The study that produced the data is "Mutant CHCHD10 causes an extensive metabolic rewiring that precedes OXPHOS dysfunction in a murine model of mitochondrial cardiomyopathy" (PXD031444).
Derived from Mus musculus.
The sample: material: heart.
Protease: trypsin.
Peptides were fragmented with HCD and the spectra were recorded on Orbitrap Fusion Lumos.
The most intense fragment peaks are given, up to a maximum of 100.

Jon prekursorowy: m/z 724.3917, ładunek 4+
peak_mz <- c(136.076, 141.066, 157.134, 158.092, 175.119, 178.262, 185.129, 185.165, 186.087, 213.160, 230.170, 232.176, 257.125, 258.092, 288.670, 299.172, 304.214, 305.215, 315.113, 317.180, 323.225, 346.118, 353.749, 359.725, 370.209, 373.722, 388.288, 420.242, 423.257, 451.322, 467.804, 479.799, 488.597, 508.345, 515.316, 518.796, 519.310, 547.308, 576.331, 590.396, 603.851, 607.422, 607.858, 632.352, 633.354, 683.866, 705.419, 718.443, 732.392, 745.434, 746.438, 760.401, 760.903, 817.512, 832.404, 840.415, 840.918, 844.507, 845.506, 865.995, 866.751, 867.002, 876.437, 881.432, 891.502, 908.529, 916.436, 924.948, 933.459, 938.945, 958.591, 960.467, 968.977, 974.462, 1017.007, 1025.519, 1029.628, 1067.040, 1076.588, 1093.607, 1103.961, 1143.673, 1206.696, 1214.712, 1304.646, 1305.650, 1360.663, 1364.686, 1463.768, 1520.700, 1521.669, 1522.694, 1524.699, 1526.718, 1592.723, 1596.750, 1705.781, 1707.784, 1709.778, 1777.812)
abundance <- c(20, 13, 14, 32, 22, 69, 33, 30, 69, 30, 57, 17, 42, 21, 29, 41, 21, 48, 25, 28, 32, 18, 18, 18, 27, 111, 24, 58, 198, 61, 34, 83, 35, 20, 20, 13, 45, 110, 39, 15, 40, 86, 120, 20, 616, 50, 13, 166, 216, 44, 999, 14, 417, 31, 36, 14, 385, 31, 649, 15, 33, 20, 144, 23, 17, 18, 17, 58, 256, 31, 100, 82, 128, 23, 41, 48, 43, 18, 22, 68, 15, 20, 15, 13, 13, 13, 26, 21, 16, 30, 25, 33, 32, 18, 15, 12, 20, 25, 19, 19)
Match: (+304.21)-DVGGIVLANAC(+57.02)GPC(+57.02)IGQWDRK(+304.21) [99%]
Monoisotopic mass: 2893.5188 Da
Mass error: +6.5 ppm
Share of listed intensity explained: 78%
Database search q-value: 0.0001
Source protein: Aconitate hydratase, mitochondrial (Aco2, Q99KI0)
Location: 438-458
Observed mass: 2893.538 Da
Order taken from the database: W18-D19
Peak assignments: 451.322 [y1], 607.422 [y2], 304.214 [y2++], 908.529 [y4], 518.796 [y5++], 1093.607 [y6], 547.308 [y6++], 1206.696 [y7], 603.851 [y7++], 683.866 [y8++], 1463.768 [y9], 732.392 [y9++], 488.597 [y9+++], 760.903 [y10++], 840.918 [y11++], 876.437 [y12++], 933.459 [y13++], 968.977 [y14++], 1025.519 [y15++], 420.242 [b1], 519.310 [b2], 576.331 [b3], 633.354 [b4], 746.438 [b5], 845.506 [b6], 958.591 [b7], 1029.628 [b8], 1143.673 [b9], 1214.712 [b10], 590.396 [y2-NH3], 705.419 [y3-NH3], 891.502 [y4-NH3], 1076.588 [y6-NH3], 832.404 [y11-NH3++], 924.948 [y13-NH3++], 960.467 [y14-NH3++], 1017.007 [y15-NH3++], 718.443 [a5], 817.512 [a6], 157.134 [int(LA-CO)], 158.092 [int(AN-CO)], 185.129 [int(LA)], 185.165 [int(IV-CO)], 186.087 [int(AN)], 213.160 [int(IV)], 257.125 [int(ANA)], 258.092 [int(PC(+57.02))], 299.172 [int(LAN)], 315.113 [int(C(+57.02)GP)], 346.118 [int(NAC(+57.02))], 370.209 [int(LANA)], 305.215 [tag ion]